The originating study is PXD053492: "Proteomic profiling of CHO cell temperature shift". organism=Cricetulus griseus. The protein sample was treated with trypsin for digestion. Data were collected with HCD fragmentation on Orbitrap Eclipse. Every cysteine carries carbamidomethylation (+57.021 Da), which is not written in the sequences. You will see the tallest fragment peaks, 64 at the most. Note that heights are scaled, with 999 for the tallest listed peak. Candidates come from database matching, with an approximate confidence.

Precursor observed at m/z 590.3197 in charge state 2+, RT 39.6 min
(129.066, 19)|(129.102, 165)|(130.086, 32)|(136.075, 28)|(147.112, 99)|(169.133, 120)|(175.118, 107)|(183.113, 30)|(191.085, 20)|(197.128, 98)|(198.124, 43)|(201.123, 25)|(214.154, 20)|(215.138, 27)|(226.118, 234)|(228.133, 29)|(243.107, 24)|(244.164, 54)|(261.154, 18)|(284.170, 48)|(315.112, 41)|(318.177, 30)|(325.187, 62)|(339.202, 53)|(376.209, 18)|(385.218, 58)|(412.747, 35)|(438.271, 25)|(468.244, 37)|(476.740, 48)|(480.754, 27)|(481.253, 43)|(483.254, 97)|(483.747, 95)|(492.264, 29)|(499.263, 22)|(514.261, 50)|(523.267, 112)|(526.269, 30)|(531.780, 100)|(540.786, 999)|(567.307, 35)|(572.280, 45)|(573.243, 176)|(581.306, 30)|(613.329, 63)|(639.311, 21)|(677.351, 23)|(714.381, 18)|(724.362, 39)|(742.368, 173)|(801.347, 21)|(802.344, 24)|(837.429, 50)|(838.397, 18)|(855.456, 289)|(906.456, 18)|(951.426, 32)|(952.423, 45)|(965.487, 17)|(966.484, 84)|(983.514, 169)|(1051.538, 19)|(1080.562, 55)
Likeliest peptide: VPQIEVETHK
Certainty: 99%
Modified residues: none; Elemental formula: C52H86N14O17; Monoisotopic mass: 1178.6295 Da; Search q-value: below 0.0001; Order taken from the database: none
Explained peaks:
129.102 → y1-H2O
130.086 → y1-NH3
147.112 → y1
169.133 → a2
197.128 → b2
198.124 → int PQ-CO
226.118 → int PQ
284.170 → y2
325.187 → b3
339.202 → int PQI
385.218 → y3
438.271 → b4
468.244 → int PQIE
483.254 → y8-H2O++
483.747 → y8-NH3++
492.264 → y8++
514.261 → y4
531.780 → y9-H2O++
540.786 → y9++
567.307 → b5
613.329 → y5
724.362 → y6-H2O
742.368 → y6
855.456 → y7
966.484 → y8-NH3
983.514 → y8
1080.562 → y9